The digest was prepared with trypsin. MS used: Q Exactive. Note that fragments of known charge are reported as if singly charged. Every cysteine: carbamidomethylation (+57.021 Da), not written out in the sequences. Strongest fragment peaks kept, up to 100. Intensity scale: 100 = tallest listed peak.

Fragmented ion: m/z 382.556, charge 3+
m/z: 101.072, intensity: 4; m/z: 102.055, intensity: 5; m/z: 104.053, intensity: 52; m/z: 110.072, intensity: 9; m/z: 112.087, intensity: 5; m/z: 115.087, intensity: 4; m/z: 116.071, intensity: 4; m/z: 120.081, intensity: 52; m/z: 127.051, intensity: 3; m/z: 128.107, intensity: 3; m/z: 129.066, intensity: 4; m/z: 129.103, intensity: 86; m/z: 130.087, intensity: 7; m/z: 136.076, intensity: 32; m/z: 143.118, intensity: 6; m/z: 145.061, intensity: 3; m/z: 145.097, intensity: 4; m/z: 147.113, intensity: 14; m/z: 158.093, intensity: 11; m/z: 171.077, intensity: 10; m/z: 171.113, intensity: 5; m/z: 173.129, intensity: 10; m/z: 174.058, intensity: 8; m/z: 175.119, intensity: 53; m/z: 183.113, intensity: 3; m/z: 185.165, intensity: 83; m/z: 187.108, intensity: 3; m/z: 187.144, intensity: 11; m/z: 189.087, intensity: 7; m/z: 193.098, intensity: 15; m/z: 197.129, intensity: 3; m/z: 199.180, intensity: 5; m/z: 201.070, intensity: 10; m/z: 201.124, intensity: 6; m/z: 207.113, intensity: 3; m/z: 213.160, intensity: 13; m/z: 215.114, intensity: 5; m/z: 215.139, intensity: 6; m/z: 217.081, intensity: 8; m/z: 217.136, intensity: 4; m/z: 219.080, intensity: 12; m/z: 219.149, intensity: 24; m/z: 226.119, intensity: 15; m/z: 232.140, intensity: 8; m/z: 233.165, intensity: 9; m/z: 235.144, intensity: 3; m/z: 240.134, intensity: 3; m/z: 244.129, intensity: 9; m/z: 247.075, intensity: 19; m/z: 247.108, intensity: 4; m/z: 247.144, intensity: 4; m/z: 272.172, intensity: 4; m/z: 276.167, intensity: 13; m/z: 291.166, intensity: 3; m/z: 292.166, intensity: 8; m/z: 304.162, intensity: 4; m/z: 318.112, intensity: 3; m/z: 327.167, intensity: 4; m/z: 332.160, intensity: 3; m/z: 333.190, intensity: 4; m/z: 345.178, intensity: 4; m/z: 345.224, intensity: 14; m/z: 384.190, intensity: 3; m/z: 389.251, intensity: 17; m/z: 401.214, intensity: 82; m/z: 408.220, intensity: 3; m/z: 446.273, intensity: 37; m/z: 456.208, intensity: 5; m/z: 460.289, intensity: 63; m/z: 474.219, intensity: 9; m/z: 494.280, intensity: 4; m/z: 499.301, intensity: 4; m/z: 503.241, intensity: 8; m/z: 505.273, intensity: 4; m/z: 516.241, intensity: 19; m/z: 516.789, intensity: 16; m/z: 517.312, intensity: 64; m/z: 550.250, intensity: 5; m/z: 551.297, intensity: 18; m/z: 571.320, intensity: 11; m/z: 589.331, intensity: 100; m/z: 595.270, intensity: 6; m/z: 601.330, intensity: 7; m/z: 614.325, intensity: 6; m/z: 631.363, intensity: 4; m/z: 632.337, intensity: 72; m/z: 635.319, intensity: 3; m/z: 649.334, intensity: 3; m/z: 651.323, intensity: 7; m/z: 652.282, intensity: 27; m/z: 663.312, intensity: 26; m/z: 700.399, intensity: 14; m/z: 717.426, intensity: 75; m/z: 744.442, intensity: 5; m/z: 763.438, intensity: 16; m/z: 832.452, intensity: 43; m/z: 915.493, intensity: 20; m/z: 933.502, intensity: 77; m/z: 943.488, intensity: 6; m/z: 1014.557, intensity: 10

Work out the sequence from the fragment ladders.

A neutral mass of 1144.646 Da follows from the precursor at m/z 382.556 with charge 3+.

In the y series, reading runs from the C-terminus and begins at water plus a proton (19.018):
y1 175.119: +156.101 = R
y2 276.167: +101.048 = T
y3 389.251: +113.084 = L/I
y4 460.289: +71.038 = A
y5 589.331: +129.042 = E
y6 717.426: +128.095 = K
y7 832.452: +115.026 = D
y8 933.502: +101.050 = T
Taking the last y ion from MH+ leaves 212.15 = maybe L/I + V; order not shown

From these steps alone: (212.15 Da)TDKEALTR. L stands for leucine or isoleucine, which have the same mass.

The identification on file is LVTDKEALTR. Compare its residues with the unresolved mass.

LV accounts for the 212.15 gap (calc. 212.152).
The peptide's calculated mass is 1144.645 Da.

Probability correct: 99%
Matched peaks:
589.331,y5
185.165,a2
933.502,y8
717.426,y6
460.289,y4
175.119,y1
832.452,y7
915.493,y8-H2O
389.251,y3
516.789,y9²⁺
700.399,y6-NH3
213.160,b2
276.167,y2
158.093,y1-NH3
571.320,y5-H2O
1014.557,y9-H2O
474.219,internal-TDKE
102.055,E immonium
112.087,R-NH3 immonium
327.167,internal-TDK-H2O
345.178,internal-TDK
408.220,y7-NH3²⁺